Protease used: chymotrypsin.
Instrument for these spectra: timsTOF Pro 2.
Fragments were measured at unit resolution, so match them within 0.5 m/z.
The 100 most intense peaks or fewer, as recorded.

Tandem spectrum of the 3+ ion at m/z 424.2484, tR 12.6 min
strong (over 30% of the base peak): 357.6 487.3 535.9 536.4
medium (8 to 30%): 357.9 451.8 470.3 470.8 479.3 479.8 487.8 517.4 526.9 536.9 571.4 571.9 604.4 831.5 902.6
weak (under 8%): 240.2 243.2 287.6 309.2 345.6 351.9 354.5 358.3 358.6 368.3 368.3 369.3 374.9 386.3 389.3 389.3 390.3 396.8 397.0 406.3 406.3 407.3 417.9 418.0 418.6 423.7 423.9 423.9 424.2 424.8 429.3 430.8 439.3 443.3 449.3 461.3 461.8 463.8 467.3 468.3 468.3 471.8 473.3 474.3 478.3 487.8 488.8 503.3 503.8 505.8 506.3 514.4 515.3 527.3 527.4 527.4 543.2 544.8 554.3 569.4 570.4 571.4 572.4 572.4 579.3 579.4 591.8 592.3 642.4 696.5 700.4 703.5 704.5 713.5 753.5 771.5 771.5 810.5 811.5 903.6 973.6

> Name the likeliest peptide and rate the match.
1) [Acetyl]-SAPAAKVSKKEL [secure, 99%]

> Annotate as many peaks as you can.
389.3 y3; 517.4 y4; 604.4 y5; 703.5 y6; 831.5 y7; 902.6 y8; 451.8 y8++; 973.6 y9; 487.3 y9++; 535.9 y10++; 357.6 y10+++; 571.4 y11++; 243.2 y2-H2O; 526.9 y10-H2O++; 903.6 y8 isotope

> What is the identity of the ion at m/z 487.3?
The signal at m/z 487.3 corresponds to y9++, namely the last 9 residues (AAKVSKKEL), charge 2+.

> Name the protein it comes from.
Isoform 2 of Protein SET (SET, Q01105-2), residues 2 to 13.

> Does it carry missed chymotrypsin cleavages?
No missed sites.

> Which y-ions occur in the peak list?
y3, y4, y5, y6, y7, y8, y9, y10 and y11.